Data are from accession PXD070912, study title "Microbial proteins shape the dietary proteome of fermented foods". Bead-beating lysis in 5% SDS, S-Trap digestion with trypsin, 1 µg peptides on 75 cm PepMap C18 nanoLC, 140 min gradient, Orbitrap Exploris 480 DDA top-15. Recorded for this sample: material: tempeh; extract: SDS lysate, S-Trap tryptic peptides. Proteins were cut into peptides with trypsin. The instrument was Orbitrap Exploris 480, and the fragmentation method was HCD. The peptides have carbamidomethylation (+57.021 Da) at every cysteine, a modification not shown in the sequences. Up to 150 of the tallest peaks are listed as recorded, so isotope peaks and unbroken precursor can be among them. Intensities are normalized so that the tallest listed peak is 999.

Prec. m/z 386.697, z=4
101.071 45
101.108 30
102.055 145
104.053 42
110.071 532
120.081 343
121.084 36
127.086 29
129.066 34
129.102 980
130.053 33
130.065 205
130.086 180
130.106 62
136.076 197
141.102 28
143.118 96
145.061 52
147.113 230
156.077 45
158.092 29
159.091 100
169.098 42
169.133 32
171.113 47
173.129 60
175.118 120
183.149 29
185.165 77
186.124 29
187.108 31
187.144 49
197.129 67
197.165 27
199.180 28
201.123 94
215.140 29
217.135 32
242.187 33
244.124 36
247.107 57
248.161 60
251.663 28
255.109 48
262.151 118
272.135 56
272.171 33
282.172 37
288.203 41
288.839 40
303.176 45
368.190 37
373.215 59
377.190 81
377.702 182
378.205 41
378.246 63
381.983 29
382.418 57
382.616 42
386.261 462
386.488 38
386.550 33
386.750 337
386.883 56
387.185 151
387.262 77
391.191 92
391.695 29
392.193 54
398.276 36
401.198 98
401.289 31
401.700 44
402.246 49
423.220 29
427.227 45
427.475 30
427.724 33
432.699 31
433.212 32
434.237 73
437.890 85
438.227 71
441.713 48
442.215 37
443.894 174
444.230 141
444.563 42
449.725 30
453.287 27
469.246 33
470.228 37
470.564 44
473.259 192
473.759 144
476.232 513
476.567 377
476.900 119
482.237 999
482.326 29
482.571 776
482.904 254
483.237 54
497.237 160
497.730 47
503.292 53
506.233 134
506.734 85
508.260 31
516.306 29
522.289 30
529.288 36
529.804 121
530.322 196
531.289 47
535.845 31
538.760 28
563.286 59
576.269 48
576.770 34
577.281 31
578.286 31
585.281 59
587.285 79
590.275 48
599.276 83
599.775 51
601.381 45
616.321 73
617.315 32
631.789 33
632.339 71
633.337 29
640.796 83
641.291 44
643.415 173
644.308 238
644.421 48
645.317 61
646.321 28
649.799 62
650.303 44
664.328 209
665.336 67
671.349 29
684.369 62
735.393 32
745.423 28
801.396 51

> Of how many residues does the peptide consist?
The peptide has 13 residues.

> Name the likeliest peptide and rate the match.
VDRPGAFHTEWTK
Match confidence: 99%
Next best: none close

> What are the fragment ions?
147.113 -> y1; 248.161 -> y2; 434.237 -> y3; 563.286 -> y4; 664.328 -> y5; 801.396 -> y6; 401.198 -> y6++; 538.760 -> y9++; 587.285 -> y10++; 443.894 -> y11+++; 482.237 -> y12+++; 129.102 -> y1-H2O; 130.086 -> y1-NH3; 578.286 -> y10-H2O++; 508.260 -> b5-NH3; 187.108 -> a2; 101.108 -> Imm-K; 102.055 -> Imm-E; 110.071 -> Imm-H; 120.081 -> Imm-F; 159.091 -> Imm-W; 121.084 -> Imm-F M+1; 401.700 -> y6++ M+1; 444.230 -> y11+++ M+1; 444.563 -> y11+++ M+2; 482.571 -> y12+++ M+1; 482.904 -> y12+++ M+2; 483.237 -> y12+++ M+3; 665.336 -> y5 M+1

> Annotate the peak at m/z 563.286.
m/z 563.286: y4, the last 4 residues (EWTK), charge 1+.

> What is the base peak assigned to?
The identity of the m/z 482.237 peak is y12+++: the last 12 residues (DRPGAFHTEWTK), charge 3+.

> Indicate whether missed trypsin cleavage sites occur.
It has none.